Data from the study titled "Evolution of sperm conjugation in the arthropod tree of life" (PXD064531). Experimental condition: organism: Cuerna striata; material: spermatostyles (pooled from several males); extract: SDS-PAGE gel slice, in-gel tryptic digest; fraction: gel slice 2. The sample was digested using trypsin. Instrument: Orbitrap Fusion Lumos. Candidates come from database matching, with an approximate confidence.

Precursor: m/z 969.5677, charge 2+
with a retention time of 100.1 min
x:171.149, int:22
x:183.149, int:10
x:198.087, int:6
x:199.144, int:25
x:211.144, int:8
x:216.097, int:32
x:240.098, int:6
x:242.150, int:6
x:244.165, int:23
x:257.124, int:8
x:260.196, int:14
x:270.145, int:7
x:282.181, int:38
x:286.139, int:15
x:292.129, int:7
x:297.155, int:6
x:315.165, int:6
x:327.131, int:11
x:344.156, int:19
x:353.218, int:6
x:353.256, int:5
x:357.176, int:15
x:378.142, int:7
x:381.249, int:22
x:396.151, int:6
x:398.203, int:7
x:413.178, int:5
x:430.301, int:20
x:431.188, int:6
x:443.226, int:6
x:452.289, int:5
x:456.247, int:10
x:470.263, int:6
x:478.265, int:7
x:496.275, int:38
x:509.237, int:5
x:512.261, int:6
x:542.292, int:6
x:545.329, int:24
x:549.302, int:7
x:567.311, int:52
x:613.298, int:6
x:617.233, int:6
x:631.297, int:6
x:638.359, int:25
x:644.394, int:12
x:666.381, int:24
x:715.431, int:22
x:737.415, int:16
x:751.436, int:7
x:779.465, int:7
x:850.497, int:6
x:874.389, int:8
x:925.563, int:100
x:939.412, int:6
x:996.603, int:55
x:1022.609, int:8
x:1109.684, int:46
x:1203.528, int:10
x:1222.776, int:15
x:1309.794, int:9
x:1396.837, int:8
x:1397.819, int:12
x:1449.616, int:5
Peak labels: a2 171.149; b2 199.144; y2 260.196; internal-LAP 282.181; internal-AVD 286.139; internal-VSQ-18 297.155; internal-VSQ 315.165; internal-SQQ 344.156; internal-APIA 353.218; internal-AVDA 357.176; internal-PIAV 381.249; y4 430.301; internal-SQQS 431.188; internal-VSQQ 443.226; internal-PIAVD 496.275; b5 542.292; y5 545.329; internal-PIAVDA 567.311; y6 644.394; y7 715.431; y9 925.563; y10 996.603; y11 1109.684; y12 1222.776; y13 1309.794; y14 1396.837
Shortlist:
1) VVSQQSSLLAPIAVDAVLK	0.99
Mods: none
Chemical formula: C87H152N22O27
Monoisotopic mass: 1937.1197 Da
Precursor mass error: +0.6 ppm
Explained intensity: 63%
Bonds covered: 12 of 18
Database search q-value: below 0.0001
Order not fixed by the main ion series: S3-Q5, P11-I12, A16-V17, L18-K19